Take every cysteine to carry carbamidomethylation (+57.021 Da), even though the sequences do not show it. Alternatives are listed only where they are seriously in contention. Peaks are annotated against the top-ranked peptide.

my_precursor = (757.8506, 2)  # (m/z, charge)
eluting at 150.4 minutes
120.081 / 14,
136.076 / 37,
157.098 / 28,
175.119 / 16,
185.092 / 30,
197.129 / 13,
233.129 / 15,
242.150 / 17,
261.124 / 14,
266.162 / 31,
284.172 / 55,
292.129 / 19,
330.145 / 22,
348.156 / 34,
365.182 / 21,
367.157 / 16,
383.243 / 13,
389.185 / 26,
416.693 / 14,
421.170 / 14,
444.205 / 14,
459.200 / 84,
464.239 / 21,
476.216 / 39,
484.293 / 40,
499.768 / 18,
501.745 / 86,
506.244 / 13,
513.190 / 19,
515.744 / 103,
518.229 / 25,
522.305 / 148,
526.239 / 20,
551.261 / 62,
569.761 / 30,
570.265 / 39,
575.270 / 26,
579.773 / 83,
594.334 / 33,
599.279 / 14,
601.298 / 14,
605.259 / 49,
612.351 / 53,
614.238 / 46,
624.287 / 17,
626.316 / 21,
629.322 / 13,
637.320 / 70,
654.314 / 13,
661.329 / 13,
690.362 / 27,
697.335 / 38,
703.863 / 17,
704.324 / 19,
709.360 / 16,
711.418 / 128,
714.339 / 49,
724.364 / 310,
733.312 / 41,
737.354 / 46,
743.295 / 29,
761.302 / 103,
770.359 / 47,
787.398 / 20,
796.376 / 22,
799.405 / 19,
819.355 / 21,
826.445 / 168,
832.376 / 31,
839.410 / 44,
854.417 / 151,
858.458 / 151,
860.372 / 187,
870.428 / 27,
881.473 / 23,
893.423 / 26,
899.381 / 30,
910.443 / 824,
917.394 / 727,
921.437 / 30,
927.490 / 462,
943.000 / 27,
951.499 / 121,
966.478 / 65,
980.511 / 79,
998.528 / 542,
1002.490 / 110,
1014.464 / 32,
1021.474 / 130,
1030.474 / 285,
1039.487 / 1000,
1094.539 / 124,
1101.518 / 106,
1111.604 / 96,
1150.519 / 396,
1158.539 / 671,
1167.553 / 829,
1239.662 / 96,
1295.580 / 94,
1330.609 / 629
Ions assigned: [(175.119, "y1"), (522.305, "y4"), (724.364, "y6"), (910.443, "y7"), (1039.487, "y8"), (1167.553, "y9"), (1330.609, "y10"), (714.339, "y11^2+"), (185.092, "b2"), (348.156, "b3"), (476.216, "b4"), (605.259, "b5"), (893.423, "y7-17"), (1021.474, "y8-18"), (1150.519, "y9-17"), (575.270, "y9-18^2+"), (330.145, "b3-18"), (157.098, "a2"), (233.129, "internal PY-28"), (261.124, "internal PY"), (292.129, "internal YQ"), (389.185, "internal PYQ"), (421.170, "internal YQE"), (518.229, "internal PYQE"), (136.076, "imm(Y)")]
Sequences that fit:
- SPYQEWSDYLAR, 99%
Share of listed intensity explained: 43%; Backbone bonds with an ion: 8 of 11; Protein: Small ribosomal subunit protein uS5 (BN1205_106930, B9PZF2); Protein's organism: Toxoplasma gondii; Measured neutral mass: 1513.687 Da; Order not fixed by the main ion series: S7-D8, Y9-A11

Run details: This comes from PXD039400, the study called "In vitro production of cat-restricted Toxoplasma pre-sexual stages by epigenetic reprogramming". Species listed for the study: Homo sapiens and Toxoplasma gondii RH. Recorded for this sample: strain: RH AP2XII-1 mAID / AP2XI-2 mAID; material: infected human foreskin fibroblast cells; genotype: AP2XII-1 and AP2XI-2 conditional double knockdown (auxin-inducible degron); treatment: indole-3-acetic acid (AP2 depletion); time: 48 h; medium: DMEM with 10% fetal bovine serum. Peptides were generated by digestion with trypsin. The instrument was Q Exactive HF.